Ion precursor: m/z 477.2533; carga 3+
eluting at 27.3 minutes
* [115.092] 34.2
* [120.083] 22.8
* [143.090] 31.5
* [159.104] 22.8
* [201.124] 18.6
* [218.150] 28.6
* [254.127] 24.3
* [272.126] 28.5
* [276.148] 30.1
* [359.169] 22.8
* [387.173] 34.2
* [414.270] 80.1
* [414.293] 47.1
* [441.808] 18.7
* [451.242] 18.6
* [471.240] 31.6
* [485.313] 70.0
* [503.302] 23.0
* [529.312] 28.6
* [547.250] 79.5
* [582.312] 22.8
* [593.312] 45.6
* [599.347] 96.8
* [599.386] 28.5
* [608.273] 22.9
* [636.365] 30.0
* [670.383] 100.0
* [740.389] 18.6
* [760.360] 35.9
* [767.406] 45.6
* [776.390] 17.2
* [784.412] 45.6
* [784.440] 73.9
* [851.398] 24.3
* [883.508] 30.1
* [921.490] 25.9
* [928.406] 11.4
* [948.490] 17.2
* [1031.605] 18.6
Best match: AAEAGFVNANAPVAK (0.99)
Mods: none; Molecular formula: C63H100N18O20; Backbone bonds with an ion: 8 of 14; Neutral mass: 1428.738 Da
Explained peaks: imm F at 120.083, y2-NH3 at 201.124, y2 at 218.150, b3 at 272.126, y4 at 414.270, prec-H2O^3+ at 471.240, y5 at 485.313, b6 at 547.250, y6-NH3 at 582.312, y6 at 599.347, y7 at 670.383, b8 at 760.360, y8-NH3 at 767.406, y8 at 784.440, y9 at 883.508, b10-NH3 at 928.406

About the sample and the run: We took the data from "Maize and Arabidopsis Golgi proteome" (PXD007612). Species listed for the study: Arabidopsis thaliana and Zea mays. Cleavage enzyme: trypsin. For these measurements the instrument was TripleTOF 5600.